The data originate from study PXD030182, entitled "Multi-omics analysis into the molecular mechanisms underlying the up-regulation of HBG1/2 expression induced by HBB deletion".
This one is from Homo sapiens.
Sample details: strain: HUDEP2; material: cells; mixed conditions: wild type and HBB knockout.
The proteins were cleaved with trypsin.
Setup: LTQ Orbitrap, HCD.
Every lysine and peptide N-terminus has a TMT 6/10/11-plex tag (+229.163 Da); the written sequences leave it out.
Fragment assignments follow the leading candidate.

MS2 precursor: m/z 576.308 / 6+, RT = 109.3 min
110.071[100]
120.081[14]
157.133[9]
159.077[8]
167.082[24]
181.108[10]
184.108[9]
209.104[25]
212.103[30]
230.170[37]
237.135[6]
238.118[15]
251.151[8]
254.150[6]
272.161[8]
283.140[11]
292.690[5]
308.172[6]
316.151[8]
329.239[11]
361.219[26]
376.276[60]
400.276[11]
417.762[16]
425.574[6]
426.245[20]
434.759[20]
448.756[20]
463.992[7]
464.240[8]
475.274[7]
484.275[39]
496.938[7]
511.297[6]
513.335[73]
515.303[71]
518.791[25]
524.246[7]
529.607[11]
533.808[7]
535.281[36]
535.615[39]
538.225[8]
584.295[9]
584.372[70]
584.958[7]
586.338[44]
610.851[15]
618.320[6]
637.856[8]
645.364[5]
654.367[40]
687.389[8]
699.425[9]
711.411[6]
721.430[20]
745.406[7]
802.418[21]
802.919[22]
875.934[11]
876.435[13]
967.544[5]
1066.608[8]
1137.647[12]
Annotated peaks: 376.276 y1 +K | 513.335 y2 +H | 584.372 y3 +A | 292.690 y3++ | 721.430 y4 +H | 361.219 y4++ | 417.762 y5++ +L | 475.274 y6++ +D | 518.791 y7++ +S | 610.851 y9++ +AL | 654.367 y10++ +S | 329.239 b1 +V | 400.276 b2 +A | 515.303 b3 +D | 586.338 b4 +A | 699.425 b5 +L | 967.544 b8 +T[Dehydrated]NA | 1066.608 b9 +V | 1137.647 b10 +A | 637.856 b11++ +H | 687.389 b12++ +V | 802.418 b14++ +DD | 875.934 b15++ +M[Oxidation] | 645.364 y10-H2O++ | 159.077 int SA | 181.108 int AH-CO | 184.108 int PN-CO | 209.104 int AH | 212.103 int PN | 237.135 int HV | 251.151 int LH | 254.150 int ALS-H2O | 272.161 int ALS | 283.140 int PNA | 308.172 int VAH | 316.151 int LSD | 110.071 imm. H | 230.170 tag ion | 802.919 b14++ isotope | 876.435 b15++ isotope
Possible sequences: {"VADALT[Dehydrated]NAVAHVDDM[Oxidation]PNALSALSDLHAHK": "highly likely, 85%"}
Formula: C144[13C]8H244N40[15N]2O47S
Bonds covered: 21 of 28
Protein: Hemoglobin subunit alpha (HBA1, P69905)
Residues: 63-91
Organism: Homo sapiens
Order taken from the database: T6-A8, P16-L19, A21-L22